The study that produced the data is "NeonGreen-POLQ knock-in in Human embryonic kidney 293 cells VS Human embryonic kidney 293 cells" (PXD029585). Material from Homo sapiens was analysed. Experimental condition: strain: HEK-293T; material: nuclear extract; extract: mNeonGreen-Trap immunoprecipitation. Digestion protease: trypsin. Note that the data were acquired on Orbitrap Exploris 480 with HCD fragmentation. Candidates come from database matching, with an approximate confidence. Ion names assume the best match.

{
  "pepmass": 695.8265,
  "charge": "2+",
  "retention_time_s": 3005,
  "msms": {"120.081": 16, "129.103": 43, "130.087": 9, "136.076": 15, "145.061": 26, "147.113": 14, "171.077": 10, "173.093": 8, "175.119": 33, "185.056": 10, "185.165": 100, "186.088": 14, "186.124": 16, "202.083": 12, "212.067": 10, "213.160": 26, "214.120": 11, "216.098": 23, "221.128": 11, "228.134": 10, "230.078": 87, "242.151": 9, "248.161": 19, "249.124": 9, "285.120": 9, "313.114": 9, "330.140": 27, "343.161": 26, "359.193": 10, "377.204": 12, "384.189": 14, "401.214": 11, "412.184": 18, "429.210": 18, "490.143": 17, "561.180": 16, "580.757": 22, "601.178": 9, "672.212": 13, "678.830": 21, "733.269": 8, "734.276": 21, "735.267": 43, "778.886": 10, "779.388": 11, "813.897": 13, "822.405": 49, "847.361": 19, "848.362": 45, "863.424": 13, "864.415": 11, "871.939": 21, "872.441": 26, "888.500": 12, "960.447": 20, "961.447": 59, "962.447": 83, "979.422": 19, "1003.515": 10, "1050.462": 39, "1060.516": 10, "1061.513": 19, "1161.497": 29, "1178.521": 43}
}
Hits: no confident match
Measured neutral mass: 1389.638 Da